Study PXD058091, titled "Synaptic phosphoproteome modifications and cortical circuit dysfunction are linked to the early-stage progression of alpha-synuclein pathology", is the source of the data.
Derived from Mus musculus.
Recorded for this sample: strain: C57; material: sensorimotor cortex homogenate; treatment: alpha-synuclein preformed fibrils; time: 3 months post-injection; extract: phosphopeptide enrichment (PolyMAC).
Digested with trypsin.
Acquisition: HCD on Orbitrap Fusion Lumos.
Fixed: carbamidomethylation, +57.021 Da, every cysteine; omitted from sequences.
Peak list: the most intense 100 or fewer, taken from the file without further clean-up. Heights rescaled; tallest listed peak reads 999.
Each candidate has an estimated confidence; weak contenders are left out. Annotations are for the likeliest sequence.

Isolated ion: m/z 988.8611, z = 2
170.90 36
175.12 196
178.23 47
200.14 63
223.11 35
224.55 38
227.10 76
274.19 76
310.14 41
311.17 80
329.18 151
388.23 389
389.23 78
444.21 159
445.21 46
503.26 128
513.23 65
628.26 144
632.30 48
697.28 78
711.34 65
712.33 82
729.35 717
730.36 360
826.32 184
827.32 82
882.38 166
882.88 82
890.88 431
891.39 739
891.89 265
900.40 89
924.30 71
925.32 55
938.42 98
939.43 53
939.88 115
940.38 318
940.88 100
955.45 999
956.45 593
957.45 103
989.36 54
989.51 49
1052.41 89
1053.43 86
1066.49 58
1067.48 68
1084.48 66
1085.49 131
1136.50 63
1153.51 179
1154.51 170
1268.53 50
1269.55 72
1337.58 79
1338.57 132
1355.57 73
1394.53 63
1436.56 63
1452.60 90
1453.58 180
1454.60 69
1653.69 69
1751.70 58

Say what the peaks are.
175.12 is y1; 200.14 is b2; 227.10 is internal EP; 274.19 is y2; 311.17 is b3-18; 329.18 is b3; 388.23 is y3; 444.21 is b4; 445.21 is b4 isotope; 503.26 is y4; 513.23 is b5-98; 628.26 is b6-98; 632.30 is y5; 711.34 is y6-18; 712.33 is y6-17; 729.35 is y6; 730.36 is y6 isotope; 924.30 is b8-98; 938.42 is y8-17; 939.43 is y8-17 isotope; 939.88 is p-98(2+); 955.45 is y8; 956.45 is y8 isotope; 957.45 is y8 2nd isotope; 1153.51 is y10-98; 1154.51 is y10-98 isotope; 1268.53 is y11-98

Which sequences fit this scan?
KAEDS(+79.97)DS(+79.97)EPEPEDNVR
Confidence: near certain

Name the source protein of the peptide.
5'-3' exoribonuclease 2 (Xrn2, Q9DBR1), residues 495 to 510.

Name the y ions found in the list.
y1, y2, y3, y4, y5, y6 and y8.

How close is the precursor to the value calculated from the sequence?
The calculated m/z comes out at 988.8615, for an error of -0.5 ppm.